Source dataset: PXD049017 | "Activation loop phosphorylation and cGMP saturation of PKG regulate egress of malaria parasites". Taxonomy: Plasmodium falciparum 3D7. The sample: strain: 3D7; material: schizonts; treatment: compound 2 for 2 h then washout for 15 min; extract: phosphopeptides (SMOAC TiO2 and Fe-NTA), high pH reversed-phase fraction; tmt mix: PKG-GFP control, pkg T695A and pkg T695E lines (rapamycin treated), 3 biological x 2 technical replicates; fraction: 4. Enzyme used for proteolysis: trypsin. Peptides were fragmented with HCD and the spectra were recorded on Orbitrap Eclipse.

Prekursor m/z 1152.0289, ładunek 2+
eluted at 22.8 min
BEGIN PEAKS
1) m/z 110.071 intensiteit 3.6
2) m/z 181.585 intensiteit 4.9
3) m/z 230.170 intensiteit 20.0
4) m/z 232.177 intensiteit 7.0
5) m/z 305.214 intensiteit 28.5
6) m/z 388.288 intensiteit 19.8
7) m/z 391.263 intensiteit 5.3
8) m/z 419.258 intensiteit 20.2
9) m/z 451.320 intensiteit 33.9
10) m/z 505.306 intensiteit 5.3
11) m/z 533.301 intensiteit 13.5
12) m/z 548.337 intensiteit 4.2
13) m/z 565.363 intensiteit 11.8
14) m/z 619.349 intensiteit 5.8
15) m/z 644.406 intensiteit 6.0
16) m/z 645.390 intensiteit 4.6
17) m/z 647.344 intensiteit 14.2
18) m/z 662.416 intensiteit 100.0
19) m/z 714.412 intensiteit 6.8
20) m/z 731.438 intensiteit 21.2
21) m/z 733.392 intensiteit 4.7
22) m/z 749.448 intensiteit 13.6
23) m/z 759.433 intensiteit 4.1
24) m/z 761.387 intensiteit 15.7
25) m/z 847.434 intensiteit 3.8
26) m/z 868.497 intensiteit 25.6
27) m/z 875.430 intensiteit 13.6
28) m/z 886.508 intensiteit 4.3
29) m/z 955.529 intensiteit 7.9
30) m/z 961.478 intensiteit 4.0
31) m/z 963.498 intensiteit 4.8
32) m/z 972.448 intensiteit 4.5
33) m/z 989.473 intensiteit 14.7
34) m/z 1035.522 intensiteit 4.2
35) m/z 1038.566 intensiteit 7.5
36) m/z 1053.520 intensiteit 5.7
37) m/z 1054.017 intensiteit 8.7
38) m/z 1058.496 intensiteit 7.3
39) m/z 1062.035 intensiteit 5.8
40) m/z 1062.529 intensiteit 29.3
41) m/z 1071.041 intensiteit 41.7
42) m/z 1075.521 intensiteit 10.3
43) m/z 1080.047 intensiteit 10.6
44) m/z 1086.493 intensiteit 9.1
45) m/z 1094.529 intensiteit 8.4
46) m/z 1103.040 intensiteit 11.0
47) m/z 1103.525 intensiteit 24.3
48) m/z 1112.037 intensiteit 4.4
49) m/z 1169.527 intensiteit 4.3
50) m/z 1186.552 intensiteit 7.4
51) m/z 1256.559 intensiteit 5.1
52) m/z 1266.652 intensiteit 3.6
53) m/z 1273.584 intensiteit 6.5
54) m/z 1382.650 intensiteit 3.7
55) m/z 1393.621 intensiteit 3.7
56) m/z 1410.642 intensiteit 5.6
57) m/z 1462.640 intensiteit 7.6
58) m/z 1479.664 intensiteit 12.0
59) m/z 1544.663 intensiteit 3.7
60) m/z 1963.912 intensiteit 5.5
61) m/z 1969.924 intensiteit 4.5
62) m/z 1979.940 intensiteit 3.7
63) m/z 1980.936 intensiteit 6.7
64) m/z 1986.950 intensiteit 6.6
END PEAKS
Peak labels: 451.320 y(1), 565.363 y(2), 662.416 y(3), 749.448 y(4), 886.508 y(5), 419.258 b(1), 533.301 b(2), 647.344 b(3), 761.387 b(4), 875.430 b(5), 989.473 b(6), 1103.525 b(7), 548.337 y(2)-NH3, 644.406 y(3)-H2O, 645.390 y(3)-NH3, 731.438 y(4)-H2O, 868.497 y(5)-H2O, 955.529 y(6)-H3PO4, 972.448 b(6)-NH3, 1086.493 b(7)-NH3, 1186.552 b(8)-CH4SO, 391.263 a(1), 505.306 a(2), 619.349 a(3), 733.392 a(4), 847.434 a(5), 961.478 a(6), 1075.521 a(7), 1103.040 parent-H3PO4++, 110.071 imm H, 305.214 tag ion
Ranked matches:
1) [TMTpro]-NNNNNNNM[Oxidation]S[Phospho]HSPNK[TMTpro] (95%)
Modified residues: a TMTpro tag on the N-terminus, oxidation on M8, phosphorylation on S9 and a TMTpro tag on K14 | Elemental formula: C76[13C]14H146N27[15N]4O35PS | Intensity explained: 61% | Order taken from the database: M8-S9